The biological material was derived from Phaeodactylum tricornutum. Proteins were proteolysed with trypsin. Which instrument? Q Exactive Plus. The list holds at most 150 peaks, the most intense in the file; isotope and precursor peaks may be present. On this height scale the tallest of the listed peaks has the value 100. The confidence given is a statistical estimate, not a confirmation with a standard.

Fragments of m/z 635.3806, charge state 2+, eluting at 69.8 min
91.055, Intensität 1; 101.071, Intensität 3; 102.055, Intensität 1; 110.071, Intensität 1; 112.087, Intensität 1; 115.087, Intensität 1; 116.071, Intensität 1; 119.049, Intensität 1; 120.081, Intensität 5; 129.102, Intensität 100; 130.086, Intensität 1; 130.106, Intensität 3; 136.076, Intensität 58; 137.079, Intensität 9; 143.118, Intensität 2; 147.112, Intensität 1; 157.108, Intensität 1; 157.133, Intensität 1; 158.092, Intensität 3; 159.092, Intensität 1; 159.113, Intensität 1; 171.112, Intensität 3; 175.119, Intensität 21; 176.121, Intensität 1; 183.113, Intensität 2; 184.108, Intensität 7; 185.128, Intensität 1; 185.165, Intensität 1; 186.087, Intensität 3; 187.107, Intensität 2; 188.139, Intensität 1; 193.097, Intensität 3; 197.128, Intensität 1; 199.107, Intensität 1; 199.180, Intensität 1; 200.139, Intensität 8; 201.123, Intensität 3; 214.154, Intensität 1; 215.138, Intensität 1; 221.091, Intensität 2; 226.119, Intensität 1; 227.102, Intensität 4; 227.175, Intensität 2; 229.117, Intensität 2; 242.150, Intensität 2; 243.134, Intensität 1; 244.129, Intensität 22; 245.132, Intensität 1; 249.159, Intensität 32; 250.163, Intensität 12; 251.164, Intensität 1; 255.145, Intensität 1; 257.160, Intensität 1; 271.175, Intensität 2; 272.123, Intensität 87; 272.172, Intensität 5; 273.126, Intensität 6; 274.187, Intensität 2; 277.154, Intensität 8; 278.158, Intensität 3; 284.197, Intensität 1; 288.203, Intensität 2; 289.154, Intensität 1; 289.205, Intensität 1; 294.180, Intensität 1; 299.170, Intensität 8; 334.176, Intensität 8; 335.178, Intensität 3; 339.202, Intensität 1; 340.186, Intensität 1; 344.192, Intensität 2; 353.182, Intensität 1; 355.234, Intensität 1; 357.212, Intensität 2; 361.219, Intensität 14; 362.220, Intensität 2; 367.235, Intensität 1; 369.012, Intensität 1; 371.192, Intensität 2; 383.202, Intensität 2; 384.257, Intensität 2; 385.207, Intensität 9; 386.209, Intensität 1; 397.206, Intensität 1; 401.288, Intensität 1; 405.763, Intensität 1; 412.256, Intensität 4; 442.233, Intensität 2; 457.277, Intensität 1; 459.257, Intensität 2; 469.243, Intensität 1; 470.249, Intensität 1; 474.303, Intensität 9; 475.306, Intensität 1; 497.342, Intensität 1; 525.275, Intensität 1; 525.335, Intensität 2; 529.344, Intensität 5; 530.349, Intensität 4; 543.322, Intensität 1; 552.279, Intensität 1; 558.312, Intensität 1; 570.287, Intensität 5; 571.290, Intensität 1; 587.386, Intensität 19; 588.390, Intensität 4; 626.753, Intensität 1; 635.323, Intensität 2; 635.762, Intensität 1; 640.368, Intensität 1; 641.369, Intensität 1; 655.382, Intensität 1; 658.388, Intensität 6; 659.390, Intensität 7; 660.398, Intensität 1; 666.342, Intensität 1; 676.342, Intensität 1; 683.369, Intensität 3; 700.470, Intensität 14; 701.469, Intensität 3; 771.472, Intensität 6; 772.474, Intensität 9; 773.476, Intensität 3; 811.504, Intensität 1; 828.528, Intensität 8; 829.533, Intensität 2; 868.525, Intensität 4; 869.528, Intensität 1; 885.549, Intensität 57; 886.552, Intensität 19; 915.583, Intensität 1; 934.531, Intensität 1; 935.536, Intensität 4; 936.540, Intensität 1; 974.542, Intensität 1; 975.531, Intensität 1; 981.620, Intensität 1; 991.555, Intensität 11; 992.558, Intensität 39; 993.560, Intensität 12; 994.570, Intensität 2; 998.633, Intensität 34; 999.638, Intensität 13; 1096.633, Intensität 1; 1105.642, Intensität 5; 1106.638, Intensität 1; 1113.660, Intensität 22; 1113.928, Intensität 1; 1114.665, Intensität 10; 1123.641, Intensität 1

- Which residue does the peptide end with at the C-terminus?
  Arginine (R)

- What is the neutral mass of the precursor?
  Neutral mass: 1268.747 Da; formula: (m/z − 1.00728) × 2.

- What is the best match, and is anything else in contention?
  (cam)-VDIGQILISVR (85%)

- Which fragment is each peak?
  175.12 y1; 274.19 y2; 361.22 y3; 474.30 y4; 587.39 y5; 700.47 y6; 828.53 y7; 885.55 y8; 998.63 y9; 1113.66 y10; 272.12 b2; 385.21 b3; 442.23 b4; 570.29 b5; 683.37 b6; 157.11 y1-H2O; 158.09 y1-NH3; 257.16 y2-NH3; 344.19 y3-NH3; 457.28 y4-NH3; 811.50 y7-NH3; 405.76 y7-H2O++; 868.53 y8-NH3; 1096.63 y10-NH3; 552.28 b5-H2O; 666.34 b6-NH3; 129.10 a1; 244.13 a2; 357.21 a3; 143.12 int IG-CO; 159.11 int SV-CO; 171.11 int IG; 183.11 int IS-H2O; 186.09 int GQ; 187.11 int SV; 199.18 int IL-CO; 201.12 int IS; 214.15 int QI-CO; 227.18 int IL; 229.12 int DI; 242.15 int QI; 299.17 int IGQ; 355.23 int QIL; 412.26 int IGQI; 101.07 Imm-Q; 112.09 Imm-R-NH3; 130.11 a1 13C; 176.12 y1 13C; 245.13 a2 13C; 273.13 b2 13C; 362.22 y3 13C; 386.21 b3 13C; 475.31 y4 13C; 571.29 b5 13C; 588.39 y5 13C; 701.47 y6 13C; 829.53 y7 13C; 869.53 y8-NH3 13C; 886.55 y8 13C; 999.64 y9 13C; 1114.67 y10 13C

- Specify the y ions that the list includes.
  y1, y2, y3, y4, y5, y6, y7, y8, y9 and y10.

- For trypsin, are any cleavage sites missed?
  No site was missed.

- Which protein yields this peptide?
  60S ribosomal protein L10 (PTTT1_LOCUS41520, A0A8J9TUZ2), residues 129 to 139.

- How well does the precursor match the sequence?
  The expected m/z is 635.3799, making the error +1.1 ppm.